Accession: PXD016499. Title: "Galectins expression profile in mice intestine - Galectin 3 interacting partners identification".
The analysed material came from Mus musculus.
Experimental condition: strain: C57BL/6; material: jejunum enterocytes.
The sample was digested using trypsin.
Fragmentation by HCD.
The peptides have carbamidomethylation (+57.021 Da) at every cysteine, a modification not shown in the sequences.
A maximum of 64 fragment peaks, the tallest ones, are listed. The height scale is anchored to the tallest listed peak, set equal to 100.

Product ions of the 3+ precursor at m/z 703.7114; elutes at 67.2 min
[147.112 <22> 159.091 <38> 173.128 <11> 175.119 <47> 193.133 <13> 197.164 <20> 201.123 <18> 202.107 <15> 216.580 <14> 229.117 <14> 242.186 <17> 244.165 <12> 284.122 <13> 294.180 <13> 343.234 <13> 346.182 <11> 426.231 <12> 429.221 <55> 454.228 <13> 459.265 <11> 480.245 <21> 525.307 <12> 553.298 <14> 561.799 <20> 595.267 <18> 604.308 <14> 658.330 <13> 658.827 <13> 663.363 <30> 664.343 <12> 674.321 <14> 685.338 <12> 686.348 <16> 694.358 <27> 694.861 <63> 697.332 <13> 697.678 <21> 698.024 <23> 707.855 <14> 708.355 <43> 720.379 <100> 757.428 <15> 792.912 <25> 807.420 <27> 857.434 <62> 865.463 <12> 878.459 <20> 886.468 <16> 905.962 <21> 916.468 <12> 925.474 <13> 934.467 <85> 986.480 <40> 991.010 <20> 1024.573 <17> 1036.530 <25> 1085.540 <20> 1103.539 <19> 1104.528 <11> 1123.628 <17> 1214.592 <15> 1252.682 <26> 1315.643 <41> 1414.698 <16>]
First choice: KIGPEGLVTEVEHGGFLGNR
Posterior probability: 0.99
Runners-up: none in contention
Modifications: none
Formula: C93H149N27O29
Precursor error: +5.2 ppm
Explained intensity: 57%
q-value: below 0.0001
Precursor neutral mass: 2108.112 Da
Residues whose order the peaks leave open: P4-E5, G6-L7, G15-F16, G18-N19
Peaks accounted for: 175.119: y_1; 346.182: y_3; 459.265: y_4; 663.363: y_6; 720.379: y_7; 857.434: y_8; 429.221: y_8^2; 986.480: y_9; 1085.540: y_10; 1214.592: y_11; 1315.643: y_12; 658.330: y_12^2; 1414.698: y_13; 707.855: y_13^2; 792.912: y_15^2; 905.962: y_17^2; 604.308: y_17^3; 934.467: y_18^2; 991.010: y_19^2; 242.186: b_2; 525.307: b_5; 1024.573: b_10; 1123.628: b_11; 1252.682: b_12; 925.474: y_18-H2O^2; 698.024: precursor-NH3^3; 173.128: internal-VT-CO; 201.123: internal-VT; 229.117: internal-EV; 284.122: internal-GPE; 658.827: y_12^2 M+1